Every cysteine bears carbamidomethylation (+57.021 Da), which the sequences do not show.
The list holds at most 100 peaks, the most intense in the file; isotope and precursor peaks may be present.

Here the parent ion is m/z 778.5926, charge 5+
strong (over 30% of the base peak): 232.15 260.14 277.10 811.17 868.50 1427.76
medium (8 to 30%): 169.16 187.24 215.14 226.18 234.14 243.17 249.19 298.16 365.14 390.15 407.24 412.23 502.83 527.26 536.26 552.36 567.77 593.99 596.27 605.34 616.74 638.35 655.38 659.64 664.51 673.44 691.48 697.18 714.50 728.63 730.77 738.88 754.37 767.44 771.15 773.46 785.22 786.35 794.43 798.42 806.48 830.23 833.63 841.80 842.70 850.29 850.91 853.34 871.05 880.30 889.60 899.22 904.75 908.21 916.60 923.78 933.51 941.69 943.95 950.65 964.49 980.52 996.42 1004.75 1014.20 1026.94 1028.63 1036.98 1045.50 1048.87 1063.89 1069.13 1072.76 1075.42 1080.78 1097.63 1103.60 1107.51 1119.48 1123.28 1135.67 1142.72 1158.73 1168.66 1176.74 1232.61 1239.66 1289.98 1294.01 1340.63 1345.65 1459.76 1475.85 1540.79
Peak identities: 234.14 is y2 +SK | 365.14 is y3 +M | 638.35 is y6 +SSV | 767.44 is y7 +E | 868.50 is y8 +T | 1097.63 is y10 +TK | 1168.66 is y11 +A | 1239.66 is y12 +A | 1340.63 is y13 +T | 1427.76 is y14 +S | 714.50 is y14^2 | 1540.79 is y15 +I | 1176.74 is y22^2 | 1294.01 is y24^2 +PH | 260.14 is b2 +CV | 407.24 is b3 +F | 536.26 is b4 +E | 232.15 is a2
First choice: CVFELPAENDKPHDVEINKIISTAATKTESSVMSK
Confidence: firm
Modifications: only the fixed ones
Molecular formula: C167H274N44O58S2
Precursor error: -0.5 ppm
Backbone bonds with an ion: 16 of 34
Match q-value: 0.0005
Species: Pogona vitticeps
Residues whose order the peaks leave open: C1-V2, L5-K11, P12-H13, D14-I20, T26-K27, S30-V32, S34-K35

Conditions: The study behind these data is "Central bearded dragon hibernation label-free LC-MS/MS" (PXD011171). The sample was taken from Pogona vitticeps. Digested with trypsin. Source instrument: Orbitrap Fusion Lumos. Fragment m/z values are accurate only to about 0.5.